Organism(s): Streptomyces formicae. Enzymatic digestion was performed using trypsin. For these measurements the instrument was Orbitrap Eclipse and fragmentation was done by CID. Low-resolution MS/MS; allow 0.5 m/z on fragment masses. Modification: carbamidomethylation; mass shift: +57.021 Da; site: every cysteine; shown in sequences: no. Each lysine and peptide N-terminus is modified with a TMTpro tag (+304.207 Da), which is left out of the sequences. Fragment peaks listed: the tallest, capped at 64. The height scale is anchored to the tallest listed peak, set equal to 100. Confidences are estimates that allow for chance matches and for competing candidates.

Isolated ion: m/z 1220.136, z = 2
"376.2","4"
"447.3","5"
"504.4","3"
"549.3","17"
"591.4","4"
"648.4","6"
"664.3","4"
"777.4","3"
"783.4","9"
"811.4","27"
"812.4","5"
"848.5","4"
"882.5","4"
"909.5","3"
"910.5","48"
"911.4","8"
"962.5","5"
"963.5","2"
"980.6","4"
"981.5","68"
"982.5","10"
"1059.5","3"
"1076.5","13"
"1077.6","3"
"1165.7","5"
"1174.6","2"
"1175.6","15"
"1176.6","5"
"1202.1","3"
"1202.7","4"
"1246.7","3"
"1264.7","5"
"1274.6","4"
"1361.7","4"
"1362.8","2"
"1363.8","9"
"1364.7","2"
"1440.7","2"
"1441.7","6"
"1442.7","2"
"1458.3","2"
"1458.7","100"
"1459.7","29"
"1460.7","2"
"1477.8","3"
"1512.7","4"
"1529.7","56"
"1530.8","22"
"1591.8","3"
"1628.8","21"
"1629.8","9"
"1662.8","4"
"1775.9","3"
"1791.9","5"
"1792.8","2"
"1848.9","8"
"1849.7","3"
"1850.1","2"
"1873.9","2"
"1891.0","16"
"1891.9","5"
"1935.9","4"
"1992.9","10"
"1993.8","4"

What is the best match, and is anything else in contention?
AAGSGYVAPSVVNNALDCLTR (99%)

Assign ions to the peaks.
376.2 b1; 447.3 b2; 504.4 b3; 549.3 y4; 591.4 b4; 648.4 b5; 664.3 y5; 777.4 y6; 783.4 a6; 811.4 b6; 812.4 b6 M+1; 848.5 y7; 882.5 a7; 910.5 b7; 911.4 b7 M+1; 962.5 y8; 981.5 b8; 982.5 b8 M+1; 1059.5 y9-17; 1076.5 y9; 1077.6 y9 M+1; 1165.7 b10; 1175.6 y10; 1176.6 y10 M+1; 1246.7 b11-18; 1264.7 b11; 1274.6 y11; 1361.7 y12; 1362.8 y12 M+1; 1363.8 b12; 1364.7 b12 M+1; 1440.7 y13-18; 1441.7 y13-17; 1442.7 y13-17 M+1; 1458.7 y13; 1459.7 y13 M+1; 1477.8 b13; 1512.7 y14-17; 1529.7 y14; 1530.8 y14 M+1; 1591.8 b14; 1628.8 y15; 1629.8 y15 M+1; 1662.8 b15; 1775.9 b16; 1791.9 y16; 1792.8 y16 M+1; 1848.9 y17; 1849.7 y17 M+1; 1873.9 b17-17; 1891.0 b17; 1891.9 b17 M+1; 1935.9 y18; 1992.9 y19; 1993.8 y19 M+1